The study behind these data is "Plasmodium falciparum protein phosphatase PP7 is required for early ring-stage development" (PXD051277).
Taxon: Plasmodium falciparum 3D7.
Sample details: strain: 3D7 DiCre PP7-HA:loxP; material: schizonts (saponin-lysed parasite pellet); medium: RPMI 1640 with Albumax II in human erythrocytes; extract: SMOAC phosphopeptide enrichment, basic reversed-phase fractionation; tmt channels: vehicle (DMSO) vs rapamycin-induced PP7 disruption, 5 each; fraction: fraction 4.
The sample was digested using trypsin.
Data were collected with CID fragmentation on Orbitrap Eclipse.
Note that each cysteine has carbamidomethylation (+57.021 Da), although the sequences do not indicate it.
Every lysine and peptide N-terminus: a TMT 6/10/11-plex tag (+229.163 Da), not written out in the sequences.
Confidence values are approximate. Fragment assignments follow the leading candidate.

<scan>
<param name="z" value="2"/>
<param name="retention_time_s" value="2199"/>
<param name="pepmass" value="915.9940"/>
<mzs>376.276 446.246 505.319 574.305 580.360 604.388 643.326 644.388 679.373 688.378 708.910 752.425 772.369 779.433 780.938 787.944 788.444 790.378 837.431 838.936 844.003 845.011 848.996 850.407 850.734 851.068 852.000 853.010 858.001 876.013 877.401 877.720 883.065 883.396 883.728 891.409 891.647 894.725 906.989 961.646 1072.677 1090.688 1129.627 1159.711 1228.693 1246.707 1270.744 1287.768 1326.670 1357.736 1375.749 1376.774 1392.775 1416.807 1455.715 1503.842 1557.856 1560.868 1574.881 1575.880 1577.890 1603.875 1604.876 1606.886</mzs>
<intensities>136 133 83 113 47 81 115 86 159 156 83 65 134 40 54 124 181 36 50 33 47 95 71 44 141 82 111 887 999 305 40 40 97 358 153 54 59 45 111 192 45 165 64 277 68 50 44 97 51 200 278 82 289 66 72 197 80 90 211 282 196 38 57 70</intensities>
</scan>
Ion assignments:
1159.71,y6-H3PO4
1357.74,b8-H3PO4
961.65,y4
1090.69,y5
679.37,b8-H3PO4^2
376.28,y1
772.37,b5-H3PO4
446.25,b2
643.33,b4-H3PO4
574.31,b3
906.99,p-H2O^2
1287.77,y7-H3PO4
644.39,y7-H3PO4^2
708.91,y8-H3PO4^2
505.32,y2
604.39,y3
1455.72,b8
1228.69,b7-H3PO4
1416.81,y8-H3PO4
1129.63,b6-H3PO4
1326.67,b7
580.36,y6-H3PO4^2
1072.68,y5-H2O
Best match: SEQS[Phospho]EKVEK (confidence 99%)
Formula: C67[13C]12H135N15[15N]3O28P | Calculated monoisotopic mass: 1829.9744 Da | Backbone bonds with an ion: 7 of 8 | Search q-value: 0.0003 | Protein match: DnaJ protein, putative (PF3D7_1473200, Q8IKA6) | Measured neutral mass: 1829.973 Da | Order not fixed by the main ion series: S1-E2